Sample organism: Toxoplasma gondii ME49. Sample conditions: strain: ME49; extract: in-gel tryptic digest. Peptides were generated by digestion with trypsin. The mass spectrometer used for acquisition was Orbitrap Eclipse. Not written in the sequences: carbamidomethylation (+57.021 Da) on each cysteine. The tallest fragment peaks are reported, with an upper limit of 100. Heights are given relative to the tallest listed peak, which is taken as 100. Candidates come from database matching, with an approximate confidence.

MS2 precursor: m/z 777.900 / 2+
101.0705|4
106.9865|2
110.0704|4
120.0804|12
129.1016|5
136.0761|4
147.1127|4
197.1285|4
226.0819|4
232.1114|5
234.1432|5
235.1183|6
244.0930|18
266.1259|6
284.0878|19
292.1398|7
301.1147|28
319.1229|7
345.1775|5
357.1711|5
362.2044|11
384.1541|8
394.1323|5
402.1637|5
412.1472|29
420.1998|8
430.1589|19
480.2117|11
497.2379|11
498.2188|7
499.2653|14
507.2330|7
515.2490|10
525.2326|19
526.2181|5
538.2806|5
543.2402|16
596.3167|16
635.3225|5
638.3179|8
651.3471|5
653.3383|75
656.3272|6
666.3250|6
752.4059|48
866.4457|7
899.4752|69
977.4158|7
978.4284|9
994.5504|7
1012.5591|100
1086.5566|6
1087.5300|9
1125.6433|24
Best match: EGDQILFVGPHQSK
Confidence in the match: secure, 99%
Competing matches: none
PTMs: none; Chemical formula: C69H107N19O22; Explained intensity: 82%; Bonds covered: 10 of 13; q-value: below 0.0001; Source protein: Polyadenylate-binding protein (TGME49_224850, S8GEW7); Position in protein: 350-363; Organism: Toxoplasma gondii
Explained peaks:
101.07 → Q immonium
110.07 → H immonium
120.08 → F immonium
129.10 → y1-H2O
147.11 → y1
234.14 → y2
235.12 → int(PH)
244.09 → int(DQ)
266.13 → int(HQ)
284.09 → b3-H2O
292.14 → int(GPH)
301.11 → int(GDQ)
345.18 → y3-NH3
362.20 → y3
402.16 → a4
412.15 → b4-H2O
420.20 → int(GPHQ)
430.16 → b4
499.27 → y4
515.25 → a5
525.23 → b5-H2O
526.22 → b5-NH3
543.24 → b5
596.32 → y5
635.32 → y6-H2O
638.32 → b6-H2O
653.34 → y6
656.33 → b6
752.41 → y7
899.48 → y8
994.55 → y9-H2O
1012.56 → y9
1125.64 → y10